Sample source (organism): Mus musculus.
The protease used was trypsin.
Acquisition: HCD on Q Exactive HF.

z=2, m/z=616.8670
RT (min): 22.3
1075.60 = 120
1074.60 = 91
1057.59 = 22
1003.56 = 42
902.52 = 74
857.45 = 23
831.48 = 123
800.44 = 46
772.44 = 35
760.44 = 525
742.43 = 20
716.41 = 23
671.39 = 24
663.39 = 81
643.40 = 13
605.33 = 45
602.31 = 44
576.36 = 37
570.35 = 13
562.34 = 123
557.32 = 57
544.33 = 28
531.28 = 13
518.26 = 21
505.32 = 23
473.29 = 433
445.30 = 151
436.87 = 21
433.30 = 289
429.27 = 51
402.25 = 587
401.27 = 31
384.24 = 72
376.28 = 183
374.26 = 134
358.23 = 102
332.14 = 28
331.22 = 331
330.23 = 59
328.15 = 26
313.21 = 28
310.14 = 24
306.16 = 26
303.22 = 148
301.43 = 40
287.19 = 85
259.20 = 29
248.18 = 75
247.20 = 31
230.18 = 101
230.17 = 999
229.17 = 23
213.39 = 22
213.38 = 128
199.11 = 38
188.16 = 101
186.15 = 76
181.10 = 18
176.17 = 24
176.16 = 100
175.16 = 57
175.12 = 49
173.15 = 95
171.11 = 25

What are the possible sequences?
(tmt)-TAAPTEGK(tmt), 0.99

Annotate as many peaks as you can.
171.11 internal PT-CO, 181.10 internal PT-H2O, 199.11 internal PT, 230.17 whole tag, 303.22 a1+, 310.14 internal PTE-H2O, 328.15 internal PTE, 331.22 b1+, 374.26 a2+, 376.28 y1+, 384.24 b2-H2O+, 402.25 b2+, 433.30 y2+, 445.30 a3+, 473.29 b3+, 544.33 y3-H2O+, 562.34 y3+, 570.35 b4+, 643.40 a5+, 663.39 y4+, 671.39 b5+, 742.43 y5-H2O+, 760.44 y5+, 772.44 a6+, 800.44 b6+, 831.48 y6+, 857.45 b7+, 902.52 y7+

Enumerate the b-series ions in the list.
b1, b2, b3, b4, b5, b6 and b7.

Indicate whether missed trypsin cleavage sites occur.
Missed cleavages: none.

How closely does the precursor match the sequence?
Error +1.3 ppm vs. calculated m/z 616.8662.